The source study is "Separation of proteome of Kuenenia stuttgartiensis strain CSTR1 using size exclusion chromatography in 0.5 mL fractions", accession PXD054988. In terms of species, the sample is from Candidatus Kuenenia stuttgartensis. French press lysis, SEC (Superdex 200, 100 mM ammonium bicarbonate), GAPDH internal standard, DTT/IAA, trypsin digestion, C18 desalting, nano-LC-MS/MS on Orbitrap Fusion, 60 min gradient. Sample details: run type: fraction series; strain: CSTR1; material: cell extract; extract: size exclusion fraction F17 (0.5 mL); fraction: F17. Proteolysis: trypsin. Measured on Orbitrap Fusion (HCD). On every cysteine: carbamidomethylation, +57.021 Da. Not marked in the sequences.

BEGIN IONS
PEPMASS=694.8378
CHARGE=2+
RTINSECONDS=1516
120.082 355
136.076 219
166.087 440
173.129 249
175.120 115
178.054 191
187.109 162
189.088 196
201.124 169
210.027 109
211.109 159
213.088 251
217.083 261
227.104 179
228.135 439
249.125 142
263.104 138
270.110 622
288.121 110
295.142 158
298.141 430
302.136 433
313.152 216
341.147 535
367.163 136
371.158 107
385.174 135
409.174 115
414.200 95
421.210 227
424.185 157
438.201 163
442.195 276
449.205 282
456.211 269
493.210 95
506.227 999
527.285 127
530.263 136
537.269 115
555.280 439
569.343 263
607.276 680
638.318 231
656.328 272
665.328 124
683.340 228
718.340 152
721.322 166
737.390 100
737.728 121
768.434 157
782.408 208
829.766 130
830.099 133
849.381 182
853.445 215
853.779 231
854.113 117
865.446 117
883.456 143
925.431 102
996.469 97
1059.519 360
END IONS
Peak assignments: y1 (166.087), y4 (409.174), y5 (506.227), y6 (607.276), b2 (228.135), b7 (683.340), b8 (782.408), b9 (883.456), b2-NH3 (211.109), b7-H2O (665.328), b9-H2O (865.446), internal PDG (270.110), internal EAS (288.121), internal PEA (298.141), internal PDGA (341.147), internal TPDG (371.158), internal PEAS (385.174), internal PEASA (456.211), internal PEASAV (555.280), immonium F (120.082)
Potential peptides: {"VQPEASAVTPDGAF": 0.90}
Modifications: none
Chemical formula: C61H93N15O22
Precursor mass error: -0.7 ppm
Matched intensity: 45%
Bond coverage: 6 of 13
Peptide ends: one end was not made by the enzyme
Residues whose order the peaks leave open: V1-Q2, P3-A7, D11-A13